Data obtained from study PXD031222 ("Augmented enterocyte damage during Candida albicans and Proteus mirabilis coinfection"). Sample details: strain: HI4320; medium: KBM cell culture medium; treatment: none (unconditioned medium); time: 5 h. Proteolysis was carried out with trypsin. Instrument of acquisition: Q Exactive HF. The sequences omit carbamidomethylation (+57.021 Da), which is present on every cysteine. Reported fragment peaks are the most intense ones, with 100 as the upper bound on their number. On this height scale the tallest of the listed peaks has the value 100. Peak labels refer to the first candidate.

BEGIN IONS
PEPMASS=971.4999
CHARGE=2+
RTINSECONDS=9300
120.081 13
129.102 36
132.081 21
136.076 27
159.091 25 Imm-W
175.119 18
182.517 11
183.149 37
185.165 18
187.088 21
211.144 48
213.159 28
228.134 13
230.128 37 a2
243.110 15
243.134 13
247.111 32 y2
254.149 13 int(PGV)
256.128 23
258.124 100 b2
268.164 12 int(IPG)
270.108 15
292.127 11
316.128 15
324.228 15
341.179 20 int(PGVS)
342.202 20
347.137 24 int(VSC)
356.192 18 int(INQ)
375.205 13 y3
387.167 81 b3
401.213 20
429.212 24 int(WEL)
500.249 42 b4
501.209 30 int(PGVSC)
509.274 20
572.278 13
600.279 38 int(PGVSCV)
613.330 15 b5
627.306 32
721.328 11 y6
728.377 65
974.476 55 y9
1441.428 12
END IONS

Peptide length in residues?
Peptide length = 17 residues.

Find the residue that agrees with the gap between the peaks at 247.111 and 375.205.
The gap comes to 128.094. The residue that fits is lysine (K), residue mass 128.095.

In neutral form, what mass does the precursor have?
The neutral mass is 1940.985 Da, from (m/z − 1.00728) × 2.

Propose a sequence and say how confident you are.
AWELINQIPGVSCVKPM
Confidence: 99%
Lower-ranked matches: -